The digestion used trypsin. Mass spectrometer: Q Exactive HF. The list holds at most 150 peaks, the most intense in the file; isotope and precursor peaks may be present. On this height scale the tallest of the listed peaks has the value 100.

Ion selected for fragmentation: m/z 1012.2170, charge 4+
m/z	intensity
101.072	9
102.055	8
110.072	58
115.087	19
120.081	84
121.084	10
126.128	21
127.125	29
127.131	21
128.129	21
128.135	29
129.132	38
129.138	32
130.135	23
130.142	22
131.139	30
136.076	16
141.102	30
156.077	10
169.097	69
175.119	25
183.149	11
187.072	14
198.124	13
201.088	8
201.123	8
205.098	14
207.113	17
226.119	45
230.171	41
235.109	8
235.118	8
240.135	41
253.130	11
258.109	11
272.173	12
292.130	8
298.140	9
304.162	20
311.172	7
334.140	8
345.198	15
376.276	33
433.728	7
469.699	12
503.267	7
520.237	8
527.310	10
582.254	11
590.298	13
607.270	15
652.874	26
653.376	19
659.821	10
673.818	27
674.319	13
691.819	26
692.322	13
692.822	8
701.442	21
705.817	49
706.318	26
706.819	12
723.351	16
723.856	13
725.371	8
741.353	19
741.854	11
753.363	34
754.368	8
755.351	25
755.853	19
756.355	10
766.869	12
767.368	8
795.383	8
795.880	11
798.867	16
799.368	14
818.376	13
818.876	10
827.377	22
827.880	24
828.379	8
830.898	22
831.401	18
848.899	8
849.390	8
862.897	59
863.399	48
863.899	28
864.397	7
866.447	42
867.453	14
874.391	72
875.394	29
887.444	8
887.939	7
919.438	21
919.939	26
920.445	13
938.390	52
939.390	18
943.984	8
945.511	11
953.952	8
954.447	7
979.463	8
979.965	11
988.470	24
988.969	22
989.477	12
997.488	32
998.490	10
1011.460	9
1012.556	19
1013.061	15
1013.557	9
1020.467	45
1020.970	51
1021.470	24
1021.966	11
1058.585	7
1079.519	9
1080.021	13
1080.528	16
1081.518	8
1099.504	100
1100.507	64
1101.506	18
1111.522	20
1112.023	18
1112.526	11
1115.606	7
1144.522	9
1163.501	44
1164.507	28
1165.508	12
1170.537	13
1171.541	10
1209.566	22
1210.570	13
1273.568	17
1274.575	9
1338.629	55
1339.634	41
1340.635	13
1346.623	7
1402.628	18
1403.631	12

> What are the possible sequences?
[+229.1629]-DASSYLMM[+15.9949]EHVSGALSDLSFGEAPAAPQPSM[+15.9949]SSEER
Confidence: probable, 95%
Other possibilities: nothing close

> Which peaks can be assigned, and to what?
- immonium Q, 101.07
- immonium E, 102.06
- immonium H, 110.07
- immonium F, 120.08
- immonium F isotope, 121.08
- reporter, 126.13
- reporter, 127.13
- reporter, 127.13
- reporter, 128.13
- reporter, 128.14
- reporter, 129.13
- reporter, 129.14
- reporter, 130.14
- reporter, 130.14
- reporter, 131.14
- immonium Y, 136.08
- internal AP-CO, 141.10
- internal AP, 169.10
- y(1), 175.12
- internal GE, 187.07
- internal PQ-CO, 198.12
- internal EA, 201.09
- internal LS, 201.12
- internal FG, 205.10
- internal SF-CO, 207.11
- internal PQ, 226.12
- intact tag, 230.17
- internal SF, 235.11
- internal APA, 240.14
- internal GEA, 258.11
- internal SFG, 292.13
- internal EAP, 298.14
- y(2), 304.16
- internal APAA, 311.17
- internal FGE, 334.14
- b(1), 345.20
- y(8)++, 469.70
- b(3), 503.27
- y(4), 520.24
- y(10)++, 582.25
- b(4), 590.30
- y(5), 607.27
- b(10)++, 705.82
- b(10)++ isotope, 706.32
- b(10)++ 2nd isotope, 706.82
- a(5), 725.37
- b(5), 753.36
- b(5) isotope, 754.37
- b(11)++, 755.35
- b(11)++ isotope, 755.85
- b(11)++ 2nd isotope, 756.36
- b(12)++, 798.87
- b(12)++ isotope, 799.37
- b(13)-H2O++, 818.38
- b(13)-H2O++ isotope, 818.88
- b(13)++, 827.38
- b(13)++ isotope, 827.88
- b(13)++ 2nd isotope, 828.38
- b(14)++, 862.90
- b(14)++ isotope, 863.40
- b(14)++ 2nd isotope, 863.90
- b(14)++ 3rd isotope, 864.40
- b(6), 866.45
- b(6) isotope, 867.45
- y(8)-CH4SO, 874.39
- y(8)-CH4SO isotope, 875.39
- b(15)++, 919.44
- b(15)++ isotope, 919.94
- b(15)++ 2nd isotope, 920.45
- y(8), 938.39
- y(8) isotope, 939.39
- b(16)-H2O++, 953.95
- b(16)-H2O++ isotope, 954.45
- b(7), 997.49
- b(7) isotope, 998.49
- b(17)++, 1020.47
- b(17)++ isotope, 1020.97
- b(17)++ 2nd isotope, 1021.47
- b(17)++ 3rd isotope, 1021.97
- b(8)-CH4SO, 1080.53
- y(10)-CH4SO, 1099.50
- y(10)-CH4SO isotope, 1100.51
- y(10)-CH4SO 2nd isotope, 1101.51
- b(19)-H2O++, 1111.52
- b(19)-H2O++ isotope, 1112.02
- b(19)-H2O++ 2nd isotope, 1112.53
- b(8), 1144.52
- y(10), 1163.50
- y(10) isotope, 1164.51
- y(10) 2nd isotope, 1165.51
- y(11)-CH4SO, 1170.54
- y(11)-CH4SO isotope, 1171.54
- b(9)-CH4SO, 1209.57
- b(9)-CH4SO isotope, 1210.57
- b(9), 1273.57
- b(9) isotope, 1274.58
- y(13)-CH4SO, 1338.63
- y(13)-CH4SO isotope, 1339.63
- y(13)-CH4SO 2nd isotope, 1340.64
- b(10)-CH4SO, 1346.62
- y(13), 1402.63
- y(13) isotope, 1403.63

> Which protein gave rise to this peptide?
Glycogenin-1 (Gyg1, Q9R062), residues 269 to 304.

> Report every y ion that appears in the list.
y1, y2, y4, y5, y8, y10 and y13.